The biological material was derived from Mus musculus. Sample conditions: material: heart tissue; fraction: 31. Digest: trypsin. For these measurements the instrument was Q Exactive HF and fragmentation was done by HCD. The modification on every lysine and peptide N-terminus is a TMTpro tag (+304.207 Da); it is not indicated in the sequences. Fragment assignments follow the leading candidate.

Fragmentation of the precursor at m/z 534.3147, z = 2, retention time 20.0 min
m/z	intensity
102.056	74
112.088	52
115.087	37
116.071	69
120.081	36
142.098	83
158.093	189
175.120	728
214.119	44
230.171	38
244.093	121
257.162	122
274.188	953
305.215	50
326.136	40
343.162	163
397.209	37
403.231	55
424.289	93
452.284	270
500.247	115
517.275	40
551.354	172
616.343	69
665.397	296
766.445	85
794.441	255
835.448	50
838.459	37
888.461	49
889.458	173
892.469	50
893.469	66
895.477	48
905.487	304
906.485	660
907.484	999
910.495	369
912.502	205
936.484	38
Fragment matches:
ion	m/z
y1 +R	175.120
y2 +V	274.188
y5 +AGD	517.275
y6 +V	616.343
b1 +F	452.284
b2 +V	551.354
b5 +AGD	794.441
y1-NH3	158.093
y2-NH3	257.162
y5-NH3	500.247
a1	424.289
a5	766.445
internal AGD	244.093
internal VAGD	343.162
immonium R-NH3	112.088
immonium F	120.081
intact tag	305.215
Best candidate: FVAGDVR - good, 90%
Modifications: only the fixed ones; Theoretical neutral mass: 1066.6096 Da; Mass error: +4.9 ppm; Matched intensity: 48%; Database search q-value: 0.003; Neutral mass: 1066.615 Da; Residues the ladder does not order: A3-D5